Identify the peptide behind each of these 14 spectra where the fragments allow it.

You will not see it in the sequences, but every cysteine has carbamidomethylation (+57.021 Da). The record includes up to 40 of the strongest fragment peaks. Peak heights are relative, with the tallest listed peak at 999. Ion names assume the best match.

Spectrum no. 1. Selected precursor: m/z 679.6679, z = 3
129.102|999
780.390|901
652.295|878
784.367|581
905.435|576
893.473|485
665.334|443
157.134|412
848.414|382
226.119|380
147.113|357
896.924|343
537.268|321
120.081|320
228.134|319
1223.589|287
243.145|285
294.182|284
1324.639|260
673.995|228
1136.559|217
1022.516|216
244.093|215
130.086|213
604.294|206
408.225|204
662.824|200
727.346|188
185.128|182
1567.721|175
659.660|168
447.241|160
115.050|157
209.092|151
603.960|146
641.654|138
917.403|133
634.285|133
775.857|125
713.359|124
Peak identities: 147.113 y1 +K; 294.182 y2 +F; 408.225 y3 +N; 537.268 y4 +E; 652.295 y5 +D; 780.390 y6 +K; 893.473 y7 +L; 447.241 y7++; 1022.516 y8 +E; 1136.559 y9 +N; 1223.589 y10 +S; 1324.639 y11 +T; 662.824 y11++; 727.346 y12++ +E; 1567.721 y13 +N; 784.367 y13++; 848.414 y14++ +K; 905.435 y15++ +N; 603.960 y15+++; 641.654 y16+++ +I; 129.102 y1-H2O; 130.086 y1-NH3; 634.285 y5-H2O; 775.857 y13-NH3++; 896.924 y15-NH3++; 228.134 internal-IN; 243.145 internal-NK; 244.093 internal-NE; 120.081 imm(F); 604.294 y15+++ iso1
What it could be:
1) [+42.0106]-AINKNETSNELKDENFK picked at isotope +1, 70%
2) [+42.0106]-AIN[+0.9840]KNETSNELKDENFK, 15%
The extra dalton could be deamidation or an isotope peak.

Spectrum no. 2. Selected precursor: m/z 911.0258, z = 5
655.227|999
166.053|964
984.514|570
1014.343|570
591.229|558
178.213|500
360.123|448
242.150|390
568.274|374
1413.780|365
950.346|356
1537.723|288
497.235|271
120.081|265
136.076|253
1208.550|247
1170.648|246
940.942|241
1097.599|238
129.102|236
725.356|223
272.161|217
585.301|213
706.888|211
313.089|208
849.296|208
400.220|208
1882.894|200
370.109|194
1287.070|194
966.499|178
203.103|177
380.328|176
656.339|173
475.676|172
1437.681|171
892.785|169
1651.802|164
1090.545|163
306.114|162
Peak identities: no ion series assigned
What it could be: none found

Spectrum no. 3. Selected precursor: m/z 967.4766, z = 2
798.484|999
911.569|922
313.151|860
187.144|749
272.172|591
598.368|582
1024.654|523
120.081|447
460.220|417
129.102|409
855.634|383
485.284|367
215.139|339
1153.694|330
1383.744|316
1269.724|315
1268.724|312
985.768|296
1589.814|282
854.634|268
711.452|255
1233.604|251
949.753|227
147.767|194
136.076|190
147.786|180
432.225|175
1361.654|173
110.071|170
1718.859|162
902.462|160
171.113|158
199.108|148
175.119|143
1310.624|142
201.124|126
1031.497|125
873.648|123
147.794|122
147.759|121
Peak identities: no ion series assigned
What it could be: not identified

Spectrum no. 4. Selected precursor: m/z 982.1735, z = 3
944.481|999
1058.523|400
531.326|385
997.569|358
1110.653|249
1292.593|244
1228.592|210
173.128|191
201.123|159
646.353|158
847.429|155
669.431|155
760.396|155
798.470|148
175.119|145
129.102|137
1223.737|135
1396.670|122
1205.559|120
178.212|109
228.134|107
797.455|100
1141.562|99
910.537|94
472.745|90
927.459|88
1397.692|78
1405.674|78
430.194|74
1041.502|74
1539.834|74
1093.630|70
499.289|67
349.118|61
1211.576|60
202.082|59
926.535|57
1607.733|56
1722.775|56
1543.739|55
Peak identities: 175.119 y1 +R; 531.326 y5; 646.353 y6 +D; 760.396 y7 +N; 847.429 y8 +S; 944.481 y9 +P; 472.745 y9++; 1058.523 y10 +N; 1205.559 y11 +M[+15.9949]; 1292.593 y12 +S; 1405.674 y13 +L; 1607.733 y15 +SD; 201.123 b2 +SI; 669.431 b6; 798.470 b7 +E; 926.535 b8 +Q; 997.569 b9 +A; 499.289 b9++; 1110.653 b10 +I; 1223.737 b11 +L; 1539.834 b14 +NSD; 927.459 y9-NH3; 1041.502 y10-NH3; 1228.592 y12-CH4SO; 1543.739 y15-CH4SO; 1093.630 b10-NH3; 1141.562 b21-NH3++; 173.128 a2; 202.082 internal-NS; 228.134 internal-LN; 349.118 internal-SM[+15.9949]N; 430.194 internal-LNSD
What it could be:
1) SILNKIEQAILNSDLSM[+15.9949]NPSNDGSVIR, 99%
Intensity explained: 88%

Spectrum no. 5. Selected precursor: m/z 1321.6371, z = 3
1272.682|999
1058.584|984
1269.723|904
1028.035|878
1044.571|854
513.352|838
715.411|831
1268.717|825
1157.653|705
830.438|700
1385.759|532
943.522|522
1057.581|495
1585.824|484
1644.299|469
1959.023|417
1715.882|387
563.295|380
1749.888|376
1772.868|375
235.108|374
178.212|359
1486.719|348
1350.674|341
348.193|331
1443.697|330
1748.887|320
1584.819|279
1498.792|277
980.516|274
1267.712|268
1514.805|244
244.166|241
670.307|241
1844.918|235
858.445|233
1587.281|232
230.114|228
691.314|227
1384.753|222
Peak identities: no ion series assigned
What it could be: unknown

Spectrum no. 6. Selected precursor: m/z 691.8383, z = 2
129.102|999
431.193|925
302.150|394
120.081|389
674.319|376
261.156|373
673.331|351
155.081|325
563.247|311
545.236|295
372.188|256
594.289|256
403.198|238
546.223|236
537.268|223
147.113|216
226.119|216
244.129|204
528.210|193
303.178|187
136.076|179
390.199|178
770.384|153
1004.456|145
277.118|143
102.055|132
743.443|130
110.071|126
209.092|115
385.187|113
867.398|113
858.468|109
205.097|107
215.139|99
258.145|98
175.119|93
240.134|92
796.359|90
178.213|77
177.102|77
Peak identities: 147.113 y1 +K; 261.156 y2 +N; 244.129 b2 +KN[+0.9840]; 372.188 b3 +Q; 129.102 y1-H2O; 226.119 b2-H2O; 136.076 imm(Y)
What it could be:
1) KN[+0.9840]QLYMN[+0.9840]LDNK, 45%
2) KN[+0.9840]QLYMNLDNK picked at isotope +1, 30%
3) KNQ[+0.9840]LYMN[+0.9840]LDNK, 20%

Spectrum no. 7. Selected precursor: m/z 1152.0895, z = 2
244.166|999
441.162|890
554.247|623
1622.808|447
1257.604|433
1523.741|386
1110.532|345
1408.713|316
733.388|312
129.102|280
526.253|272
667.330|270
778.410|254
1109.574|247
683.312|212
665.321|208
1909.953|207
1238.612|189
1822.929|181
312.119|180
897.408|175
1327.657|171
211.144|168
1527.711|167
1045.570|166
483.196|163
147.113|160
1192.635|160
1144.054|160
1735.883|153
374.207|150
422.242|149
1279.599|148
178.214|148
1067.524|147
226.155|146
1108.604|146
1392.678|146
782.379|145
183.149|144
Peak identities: no ion series assigned
What it could be: unknown

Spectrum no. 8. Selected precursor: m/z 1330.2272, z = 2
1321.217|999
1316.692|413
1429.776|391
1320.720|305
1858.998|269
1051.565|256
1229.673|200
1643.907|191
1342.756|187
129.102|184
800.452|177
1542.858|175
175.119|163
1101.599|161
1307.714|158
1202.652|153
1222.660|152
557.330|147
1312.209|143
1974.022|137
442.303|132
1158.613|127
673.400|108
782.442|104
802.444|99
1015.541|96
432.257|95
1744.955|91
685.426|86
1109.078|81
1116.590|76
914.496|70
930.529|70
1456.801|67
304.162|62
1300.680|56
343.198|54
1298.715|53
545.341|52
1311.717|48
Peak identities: no ion series assigned
What it could be: not identified

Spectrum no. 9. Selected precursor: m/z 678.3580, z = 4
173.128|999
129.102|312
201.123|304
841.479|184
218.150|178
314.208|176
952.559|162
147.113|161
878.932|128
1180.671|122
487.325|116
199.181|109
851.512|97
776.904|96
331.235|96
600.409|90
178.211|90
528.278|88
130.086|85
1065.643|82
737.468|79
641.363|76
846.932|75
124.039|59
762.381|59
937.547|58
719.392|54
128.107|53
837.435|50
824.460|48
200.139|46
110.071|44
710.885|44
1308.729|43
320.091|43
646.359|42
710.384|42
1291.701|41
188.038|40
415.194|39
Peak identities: 147.113 y1 +K; 218.150 y2 +A; 331.235 y3 +I; 487.325 y5 +GV; 600.409 y6 +L; 737.468 y7 +H; 851.512 y8 +N; 952.559 y9 +T; 1065.643 y10 +L; 1180.671 y11 +D; 1308.729 y12 +Q; 719.392 y13++ +E; 776.904 y14++ +D; 878.932 y16++ +GM[+15.9949]; 837.435 y23+++; 201.123 b2 +SI; 314.208 b3 +L; 841.479 b8; 129.102 y1-H2O; 130.086 y1-NH3; 200.139 y2-H2O; 1291.701 y12-NH3; 646.359 y12-NH3++; 710.384 y13-H2O++; 846.932 y16-CH4SO++; 824.460 b8-NH3; 173.128 a2; 320.091 internal-GM[+15.9949]D; 415.194 internal-KDNG; 110.071 imm(H); 710.885 y13-H2O++ iso1
What it could be:
1) SILIKDNGIGM[+15.9949]DEQDLTNHLGVIAK, 99%
Intensity explained: 87%

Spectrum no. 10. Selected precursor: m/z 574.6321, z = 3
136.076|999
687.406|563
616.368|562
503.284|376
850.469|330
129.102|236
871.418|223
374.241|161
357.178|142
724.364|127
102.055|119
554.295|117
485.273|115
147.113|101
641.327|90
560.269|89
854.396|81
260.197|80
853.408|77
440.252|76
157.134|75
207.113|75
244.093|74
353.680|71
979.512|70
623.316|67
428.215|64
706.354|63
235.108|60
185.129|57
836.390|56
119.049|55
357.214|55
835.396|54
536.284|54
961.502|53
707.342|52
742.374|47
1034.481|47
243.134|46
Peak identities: 147.113 y1 +K; 260.197 y2 +L; 374.241 y3 +N; 503.284 y4 +E; 616.368 y5 +I; 687.406 y6 +A; 850.469 y7 +Y; 979.512 y8 +E; 440.252 b4; 554.295 b5 +N; 641.327 b6 +S; 742.374 b7 +T; 871.418 b8 +E; 1034.481 b9 +Y; 129.102 y1-H2O; 357.214 y3-NH3; 485.273 y4-H2O; 961.502 y8-H2O; 536.284 b5-H2O; 623.316 b6-H2O; 724.364 b7-H2O; 853.408 b8-H2O; 854.396 b8-NH3; 157.134 internal-AI-CO; 185.129 internal-AI; 207.113 internal-YA-CO; 235.108 internal-YA; 243.134 internal-IE; 244.093 internal-EN; 357.178 internal-IEN; 428.215 internal-AIEN; 102.055 imm(E); 136.076 imm(Y)
What it could be:
1) [-18.0106]-ESIKNSTEYAIENLK picked at isotope +1, 99%
Intensity explained: 92%

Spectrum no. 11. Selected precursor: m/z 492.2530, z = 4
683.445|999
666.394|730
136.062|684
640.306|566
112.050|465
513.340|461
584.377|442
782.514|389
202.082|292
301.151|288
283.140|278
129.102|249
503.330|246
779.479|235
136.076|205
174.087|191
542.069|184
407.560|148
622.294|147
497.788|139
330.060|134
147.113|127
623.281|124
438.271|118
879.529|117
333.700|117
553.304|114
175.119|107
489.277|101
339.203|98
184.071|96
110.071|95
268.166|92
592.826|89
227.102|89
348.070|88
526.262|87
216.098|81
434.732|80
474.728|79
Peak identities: no ion series assigned
What it could be: no reliable match

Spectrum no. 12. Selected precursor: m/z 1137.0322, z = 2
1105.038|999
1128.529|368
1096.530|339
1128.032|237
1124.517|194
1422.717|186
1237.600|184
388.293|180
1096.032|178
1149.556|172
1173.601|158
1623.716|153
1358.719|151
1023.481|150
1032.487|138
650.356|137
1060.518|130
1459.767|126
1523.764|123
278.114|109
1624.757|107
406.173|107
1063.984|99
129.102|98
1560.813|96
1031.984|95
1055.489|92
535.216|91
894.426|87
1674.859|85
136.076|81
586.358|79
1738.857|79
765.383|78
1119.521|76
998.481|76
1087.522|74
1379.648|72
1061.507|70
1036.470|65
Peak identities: 388.293 y3 +KLK; 650.356 y5 +M[+15.9949]D; 765.383 y6 +D; 894.426 y7 +E; 1124.517 y9 +TE; 1237.600 y10 +L; 1422.717 y12 +GK; 1523.764 y13 +T; 1738.857 y15 +NT; 998.481 y17++ +QE; 278.114 b2 +YN; 406.173 b3 +Q; 535.216 b4 +E; 1036.470 b9; 1149.556 b10 +L; 1379.648 b12 +TE; 1623.716 b14 +ED; 1063.984 b18++; 129.102 y1-H2O; 586.358 y5-CH4SO; 1060.518 y9-CH4SO; 1173.601 y10-CH4SO; 1358.719 y12-CH4SO; 1459.767 y13-CH4SO; 1560.813 y14-CH4SO; 1674.859 y15-CH4SO; 1105.038 precursor-CH4SO++; 1128.032 precursor-H2O++; 1128.529 precursor-NH3++; 136.076 imm(Y); 1061.507 y9-CH4SO iso1
What it could be:
1) YNQENTTGKLTEEDM[+15.9949]DKLK, 99%
Intensity explained: 80%

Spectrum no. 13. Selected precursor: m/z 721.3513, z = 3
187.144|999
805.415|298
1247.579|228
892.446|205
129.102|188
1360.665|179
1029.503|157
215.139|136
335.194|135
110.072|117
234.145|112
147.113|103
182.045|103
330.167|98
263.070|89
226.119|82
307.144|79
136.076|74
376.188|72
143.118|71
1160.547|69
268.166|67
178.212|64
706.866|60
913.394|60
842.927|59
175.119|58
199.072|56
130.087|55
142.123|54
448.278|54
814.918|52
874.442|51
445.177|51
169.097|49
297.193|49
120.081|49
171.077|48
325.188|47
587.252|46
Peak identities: 147.113 y1 +K; 234.145 y2 +S; 335.194 y3 +T; 448.278 y4 +I; 805.415 y7 +PME; 892.446 y8 +S; 1029.503 y9 +H; 1160.547 y10 +M; 1247.579 y11 +S; 1360.665 y12 +I; 842.927 y16++; 215.139 b2 +TI; 330.167 b3 +D; 129.102 y1-H2O; 130.087 y1-NH3; 874.442 y8-H2O; 187.144 a2; 169.097 internal-PA; 226.119 internal-GPA; 263.070 internal-DM[+15.9949]; 268.166 internal-PAV; 325.188 internal-GPAV; 445.177 internal-SPME; 110.072 imm(H)
What it could be:
1) TIDM[+15.9949]GPAVISMHSPMEITSK picked at isotope +1, 99%
Intensity explained: 79%

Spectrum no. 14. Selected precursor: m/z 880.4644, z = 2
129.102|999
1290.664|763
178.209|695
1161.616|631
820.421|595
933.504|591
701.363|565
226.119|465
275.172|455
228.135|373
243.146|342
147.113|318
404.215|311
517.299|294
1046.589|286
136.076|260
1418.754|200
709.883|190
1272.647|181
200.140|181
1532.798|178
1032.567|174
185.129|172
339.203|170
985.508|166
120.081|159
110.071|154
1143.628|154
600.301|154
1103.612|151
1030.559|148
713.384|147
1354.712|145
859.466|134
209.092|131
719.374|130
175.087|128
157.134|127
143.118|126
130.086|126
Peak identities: 147.113 y1 +K; 275.172 y3 +GA; 404.215 y4 +E; 517.299 y5 +L; 719.374 y6 +W[+15.9949]; 820.421 y7 +T; 933.504 y8 +L; 1046.589 y9 +I; 1161.616 y10 +D; 1290.664 y11 +E; 1418.754 y12 +K; 709.883 y12++; 1532.798 y13 +N; 129.102 y1-H2O; 130.086 y1-NH3; 200.140 y2-H2O; 701.363 y6-H2O; 1272.647 y11-H2O; 228.135 internal-LN; 243.146 internal-NK
What it could be:
1) [+42.0106]-ALNKEDILTW[+15.9949]LEGAK picked at isotope +1, 85%
2) [+42.0106]-ALN[+0.9840]KEDILTW[+15.9949]LEGAK, 15%
The extra dalton could be deamidation or an isotope peak.
Intensity explained: 66%

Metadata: Organism(s): Borreliella burgdorferi.